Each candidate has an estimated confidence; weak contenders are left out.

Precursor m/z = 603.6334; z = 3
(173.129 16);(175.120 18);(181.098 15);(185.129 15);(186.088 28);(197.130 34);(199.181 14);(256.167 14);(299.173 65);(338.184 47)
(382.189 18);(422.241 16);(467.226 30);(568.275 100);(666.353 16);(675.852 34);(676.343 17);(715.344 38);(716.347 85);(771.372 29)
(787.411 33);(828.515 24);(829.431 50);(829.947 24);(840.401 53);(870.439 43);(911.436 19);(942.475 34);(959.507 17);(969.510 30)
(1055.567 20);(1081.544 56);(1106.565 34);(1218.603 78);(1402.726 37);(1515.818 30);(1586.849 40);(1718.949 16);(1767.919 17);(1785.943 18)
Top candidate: ESELPFHVVAYDFGAK (prob. 90%)
Formula: C85H121N19O25
Monoisotopic mass: 1807.8781 Da
Error: +0.1 ppm
Matched intensity: 19%
Measured neutral mass: 1807.878 Da
Order not shown by the fragments: E1-L4, P5-F6, A10-D12, F13-K16
Ions assigned: 422.241 is y4 | 675.852 is y12 2+ | 676.343 is y12 2+ 13C | 771.372 is y7 | 840.401 is b7 | 870.439 is y8 | 969.510 is y9 | 1106.565 is y10

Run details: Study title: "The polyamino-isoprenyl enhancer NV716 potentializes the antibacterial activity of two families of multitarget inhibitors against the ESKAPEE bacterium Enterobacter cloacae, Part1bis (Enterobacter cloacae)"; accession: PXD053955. In terms of species, the sample is from Enterobacter cloacae. Conditions of this sample: strain: ATCC 23355; material: cell lysate; extract: streptavidin enrichment of click-labelled proteins. The protein sample was treated with trypsin for digestion. Run on Q Exactive Plus. Multiply charged fragments may be listed at their singly charged m/z, since the data were charge-deconvoluted.